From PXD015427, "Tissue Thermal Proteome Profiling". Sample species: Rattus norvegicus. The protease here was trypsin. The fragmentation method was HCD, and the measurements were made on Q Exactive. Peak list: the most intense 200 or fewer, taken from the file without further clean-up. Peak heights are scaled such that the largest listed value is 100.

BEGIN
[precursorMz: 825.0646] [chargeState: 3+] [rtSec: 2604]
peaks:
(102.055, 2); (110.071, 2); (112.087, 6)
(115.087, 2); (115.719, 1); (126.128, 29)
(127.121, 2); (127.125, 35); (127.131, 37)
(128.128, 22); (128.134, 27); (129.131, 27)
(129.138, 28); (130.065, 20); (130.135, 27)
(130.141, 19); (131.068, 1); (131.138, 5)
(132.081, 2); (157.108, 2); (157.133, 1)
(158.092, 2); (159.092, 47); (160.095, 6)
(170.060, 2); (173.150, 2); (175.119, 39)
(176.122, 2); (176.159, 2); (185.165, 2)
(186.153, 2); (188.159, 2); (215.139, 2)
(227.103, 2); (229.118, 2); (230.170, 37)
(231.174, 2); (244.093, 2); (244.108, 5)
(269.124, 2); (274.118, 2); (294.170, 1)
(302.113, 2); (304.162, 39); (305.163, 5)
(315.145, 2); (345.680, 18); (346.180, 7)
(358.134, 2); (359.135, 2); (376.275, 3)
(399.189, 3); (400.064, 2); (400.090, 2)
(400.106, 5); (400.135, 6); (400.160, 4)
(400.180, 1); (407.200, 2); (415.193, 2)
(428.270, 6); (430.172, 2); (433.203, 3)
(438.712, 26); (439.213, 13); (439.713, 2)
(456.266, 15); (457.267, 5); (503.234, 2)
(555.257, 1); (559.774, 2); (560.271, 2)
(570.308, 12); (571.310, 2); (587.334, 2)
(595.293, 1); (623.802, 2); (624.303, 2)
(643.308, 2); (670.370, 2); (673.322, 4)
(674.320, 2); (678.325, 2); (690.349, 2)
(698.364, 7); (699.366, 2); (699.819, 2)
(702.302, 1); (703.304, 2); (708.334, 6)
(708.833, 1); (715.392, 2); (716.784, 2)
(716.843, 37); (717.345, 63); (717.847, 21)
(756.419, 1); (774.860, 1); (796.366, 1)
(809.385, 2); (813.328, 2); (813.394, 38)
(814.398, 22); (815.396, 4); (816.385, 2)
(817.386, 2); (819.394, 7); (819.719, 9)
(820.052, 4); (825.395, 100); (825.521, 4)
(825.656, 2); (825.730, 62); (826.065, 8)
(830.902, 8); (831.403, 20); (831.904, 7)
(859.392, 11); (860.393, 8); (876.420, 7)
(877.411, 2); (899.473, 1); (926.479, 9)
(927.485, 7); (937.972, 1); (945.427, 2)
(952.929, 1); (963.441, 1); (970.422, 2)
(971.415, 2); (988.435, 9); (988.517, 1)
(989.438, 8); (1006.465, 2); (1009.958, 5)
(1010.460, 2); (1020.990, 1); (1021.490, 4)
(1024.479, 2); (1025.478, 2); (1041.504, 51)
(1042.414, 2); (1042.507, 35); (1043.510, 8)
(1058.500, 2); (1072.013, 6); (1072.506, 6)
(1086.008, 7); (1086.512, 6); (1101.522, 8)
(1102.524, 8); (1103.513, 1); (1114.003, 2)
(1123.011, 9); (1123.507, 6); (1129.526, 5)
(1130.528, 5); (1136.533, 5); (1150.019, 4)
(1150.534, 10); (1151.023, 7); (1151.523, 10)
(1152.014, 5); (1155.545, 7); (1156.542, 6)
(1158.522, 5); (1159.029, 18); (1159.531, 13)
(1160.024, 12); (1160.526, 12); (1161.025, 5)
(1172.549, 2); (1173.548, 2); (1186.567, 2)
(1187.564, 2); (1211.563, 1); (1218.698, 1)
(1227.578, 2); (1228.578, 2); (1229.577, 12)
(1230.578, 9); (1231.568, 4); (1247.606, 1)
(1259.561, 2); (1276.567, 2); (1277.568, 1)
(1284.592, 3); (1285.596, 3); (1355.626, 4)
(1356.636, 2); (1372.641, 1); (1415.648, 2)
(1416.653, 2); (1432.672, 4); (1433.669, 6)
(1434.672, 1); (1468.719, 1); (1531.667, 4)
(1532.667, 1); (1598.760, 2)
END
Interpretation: [TMT6plex]-PENQDIDWGALEGETREER
Posterior probability: 99%
Modified residues: a TMT 6/10/11-plex tag on the N-terminus
Elemental formula: C101[13C]4H162N29[15N]O39
Error: -0.0 ppm
Share of listed intensity explained: 66%
Backbone bonds with an ion: 16 of 18
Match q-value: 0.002
Measured neutral mass: 2472.172 Da
Order not fixed by the main ion series: P1-E2, T15-R16
What each peak is:
102.055	imm E
112.087	imm R-17
126.128	reporter
127.121	reporter
127.125	reporter
127.131	reporter
128.128	reporter
128.134	reporter
129.131	reporter
129.138	reporter
130.135	reporter
130.141	reporter
131.138	reporter
157.108	y1-18
158.092	y1-17
159.092	imm W
160.095	imm W isotope
175.119	y1
176.122	y1 isotope
229.118	DI internal
230.170	intact tag
231.174	intact tag isotope
244.093	EN internal
244.108	WG internal
274.118	DW-28 internal
302.113	DW internal
304.162	y2
305.163	y2 isotope
315.145	WGA internal
345.680	y5^2+
346.180	y5^2+ isotope
358.134	NQD internal
359.135	DWG internal
415.193	y3-18
428.270	a2
430.172	DWGA internal
433.203	y3
438.712	y7^2+
439.213	y7^2+ isotope
439.713	y7^2+ 2nd isotope
456.266	b2
457.267	b2 isotope
503.234	y8^2+
559.774	y9^2+
560.271	y9^2+ isotope
570.308	b3
571.310	b3 isotope
595.293	y10^2+
623.802	y11^2+
624.303	y11^2+ isotope
670.370	a4
673.322	y5-17
674.320	y5-17 isotope
690.349	y5
698.364	b4
699.366	b4 isotope
708.334	y12-17^2+
708.833	y12-17^2+ isotope
716.843	y12^2+
717.345	y12^2+ isotope
717.847	y12^2+ 2nd isotope
796.366	b5-17
813.394	b5
814.398	b5 isotope
815.396	b5 2nd isotope
819.394	y6
830.902	y14^2+
859.392	y7-17
860.393	y7-17 isotope
876.420	y7
926.479	b6
927.485	b6 isotope
988.435	y8-17
989.438	y8-17 isotope
1020.990	b16^2+
1024.479	b7-17
1025.478	b7-17 isotope
1041.504	b7
1042.507	b7 isotope
1043.510	b7 2nd isotope
1101.522	y9-17
1102.524	y9-17 isotope
1172.549	y10-17
1173.548	y10-17 isotope
1227.578	b8
1228.578	y11-18
1229.577	y11-17
1230.578	y11-17 isotope
1284.592	b9
1285.596	b9 isotope
1355.626	b10
1356.636	b10 isotope
1415.648	y12-17
1416.653	y12-17 isotope
1432.672	y12
1433.669	y12 isotope
1434.672	y12 2nd isotope
1468.719	b11